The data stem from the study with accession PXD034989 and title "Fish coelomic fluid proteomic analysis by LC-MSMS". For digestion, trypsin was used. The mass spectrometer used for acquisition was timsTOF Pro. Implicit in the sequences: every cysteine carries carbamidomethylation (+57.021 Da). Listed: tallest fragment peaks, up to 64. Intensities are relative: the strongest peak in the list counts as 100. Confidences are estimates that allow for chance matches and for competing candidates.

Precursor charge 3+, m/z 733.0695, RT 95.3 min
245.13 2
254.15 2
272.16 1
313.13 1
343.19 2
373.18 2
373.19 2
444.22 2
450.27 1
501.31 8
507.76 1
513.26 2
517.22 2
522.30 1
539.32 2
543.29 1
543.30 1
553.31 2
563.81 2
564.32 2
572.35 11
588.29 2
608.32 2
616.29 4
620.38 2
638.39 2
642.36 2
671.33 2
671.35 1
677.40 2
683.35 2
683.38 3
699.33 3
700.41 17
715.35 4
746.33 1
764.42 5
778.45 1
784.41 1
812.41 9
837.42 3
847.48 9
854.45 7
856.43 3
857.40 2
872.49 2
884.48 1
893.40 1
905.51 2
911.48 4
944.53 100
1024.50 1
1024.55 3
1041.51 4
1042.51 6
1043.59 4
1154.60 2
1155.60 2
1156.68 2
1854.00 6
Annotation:
ion	m/z
y8	944.53
y6	700.41
y5	572.35
y7	847.48
y4	501.31
y9	1043.59
b10	1041.51
internal PVVGCW	699.33
b9-H2O	837.42
y6-NH3	683.38
y10	1156.68
b7-H2O	620.38
b6	539.32
b8-H2O	677.40
b4	343.19
internal PFQAVV	642.36
b3-H2O	254.15
b11 isotope	1155.60
internal GCWL	517.22
internal PFQ	373.18
internal PFQA	444.22
b7	638.39
b11	1154.60
internal PF	245.13
y9++	522.30
internal PFQAV	543.29
b3	272.16
Rank 1: LASAPVVGCWLVPFQAVVQR
Certainty: 0.99
Close rivals: none close
Modifications: only the fixed ones; Theoretical neutral mass: 2196.1878 Da; Matched intensity: 69%; From protein: Inter-alpha-trypsin inhibitor heavy chain H3-like (LOC113055482, A0A6P6KZC9)